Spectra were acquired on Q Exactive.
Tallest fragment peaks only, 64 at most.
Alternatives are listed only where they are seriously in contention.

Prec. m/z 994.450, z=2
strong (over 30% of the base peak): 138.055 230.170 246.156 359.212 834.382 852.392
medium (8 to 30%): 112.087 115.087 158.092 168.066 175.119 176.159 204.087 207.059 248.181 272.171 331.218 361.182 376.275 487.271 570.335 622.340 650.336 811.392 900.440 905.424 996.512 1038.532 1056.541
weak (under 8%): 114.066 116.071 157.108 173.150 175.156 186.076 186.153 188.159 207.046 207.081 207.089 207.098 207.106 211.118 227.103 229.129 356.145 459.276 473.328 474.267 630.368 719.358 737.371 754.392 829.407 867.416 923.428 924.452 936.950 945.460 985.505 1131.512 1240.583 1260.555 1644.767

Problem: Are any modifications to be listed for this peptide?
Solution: Yes, record a TMT 6/10/11-plex tag on the N-terminus and phosphorylation on S4.

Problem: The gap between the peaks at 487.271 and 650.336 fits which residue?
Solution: Observed difference: 163.065. Matching residue: tyrosine (Y). Residue mass: 163.063.

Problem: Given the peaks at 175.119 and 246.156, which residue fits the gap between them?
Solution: A difference of 71.037 is observed; it matches alanine (A), residue mass 71.037.

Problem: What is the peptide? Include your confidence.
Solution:
* (+229.16)-EQYS(+79.97)DAPEEIRDAR	99%

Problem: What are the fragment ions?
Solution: 112.087 (imm. R-NH3), 157.108 (y1-H2O), 158.092 (y1-NH3), 175.119 (y1), 227.103 (int PE), 229.129 (y2-NH3), 230.170 (intact tag), 246.156 (y2), 331.218 (a1), 356.145 (int PEE), 359.212 (b1), 361.182 (y3), 459.276 (a2), 487.271 (b2), 622.340 (a3), 630.368 (y5), 650.336 (b3), 719.358 (b4-H3PO4), 834.382 (b5-H3PO4), 905.424 (b6-H3PO4), 945.460 (p-H3PO4++), 985.505 (y8), 1038.532 (y9-H2O), 1056.541 (y9), 1131.512 (b8-H3PO4), 1240.583 (y11-H3PO4), 1260.555 (b9-H3PO4), 1644.767 (b12-H3PO4)

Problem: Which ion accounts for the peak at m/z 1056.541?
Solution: The annotation at m/z 1056.541 is y9, which stands for the last 9 residues (APEEIRDAR), charge 1+.

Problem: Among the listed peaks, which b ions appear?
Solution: b1, b2 and b3.